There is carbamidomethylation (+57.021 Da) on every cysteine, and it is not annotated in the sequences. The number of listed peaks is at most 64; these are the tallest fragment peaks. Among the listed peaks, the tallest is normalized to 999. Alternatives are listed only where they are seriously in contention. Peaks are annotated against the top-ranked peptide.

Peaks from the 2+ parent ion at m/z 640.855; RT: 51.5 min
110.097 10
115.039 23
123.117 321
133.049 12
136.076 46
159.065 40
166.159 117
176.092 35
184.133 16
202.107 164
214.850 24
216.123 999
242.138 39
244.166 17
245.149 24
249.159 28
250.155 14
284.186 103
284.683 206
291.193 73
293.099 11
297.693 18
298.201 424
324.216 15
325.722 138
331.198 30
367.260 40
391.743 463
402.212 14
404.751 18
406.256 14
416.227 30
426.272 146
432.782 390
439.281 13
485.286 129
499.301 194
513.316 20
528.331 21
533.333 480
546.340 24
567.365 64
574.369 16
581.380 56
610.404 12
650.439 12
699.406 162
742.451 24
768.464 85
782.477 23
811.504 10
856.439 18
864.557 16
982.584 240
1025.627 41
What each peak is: y2 = 244.166, y6 = 699.406
Sequence: ISHFPNLIDPK
Match confidence: toss-up, 60%
Alternative assignments: none close

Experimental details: Sample source (organism): Saccharomyces cerevisiae. The proteins were cleaved with trypsin. Instrument and fragmentation method: Q Exactive HF-X, HCD.